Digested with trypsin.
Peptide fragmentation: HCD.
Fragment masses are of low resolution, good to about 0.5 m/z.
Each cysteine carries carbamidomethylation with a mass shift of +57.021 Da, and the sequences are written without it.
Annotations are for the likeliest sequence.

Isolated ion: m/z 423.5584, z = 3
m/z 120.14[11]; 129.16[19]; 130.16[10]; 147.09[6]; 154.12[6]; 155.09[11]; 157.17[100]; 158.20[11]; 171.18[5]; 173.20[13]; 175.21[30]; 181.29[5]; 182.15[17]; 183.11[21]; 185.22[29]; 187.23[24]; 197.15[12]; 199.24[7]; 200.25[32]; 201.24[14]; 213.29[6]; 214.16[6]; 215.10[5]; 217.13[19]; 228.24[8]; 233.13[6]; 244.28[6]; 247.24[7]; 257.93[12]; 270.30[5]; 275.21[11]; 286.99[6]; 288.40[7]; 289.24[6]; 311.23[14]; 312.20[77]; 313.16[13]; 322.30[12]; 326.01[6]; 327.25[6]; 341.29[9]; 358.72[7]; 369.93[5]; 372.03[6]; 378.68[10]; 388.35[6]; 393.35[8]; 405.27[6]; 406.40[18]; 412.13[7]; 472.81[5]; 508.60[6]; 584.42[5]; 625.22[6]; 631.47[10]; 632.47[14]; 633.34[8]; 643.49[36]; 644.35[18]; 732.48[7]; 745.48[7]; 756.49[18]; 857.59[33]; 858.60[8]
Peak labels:
  175.21 y_1 +R
  312.20 y_2 +H
  643.49 y_5 +SED
  322.30 y_5(2+)
  756.49 y_6 +L
  378.68 y_6(2+)
  857.59 y_7 +T
  185.22 b_2 +AI
  157.17 a_2 or y_1-H2O
  644.35 y_5 isotope
  858.60 y_7 isotope
Ranking:
1. AIQVTLSEDHR (0.99)
Modified residues: none; Precursor error: +1.0 ppm; Share of listed intensity explained: 42%; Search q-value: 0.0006; Residues the ladder does not order: A1-I2, Q3-V4, S7-D9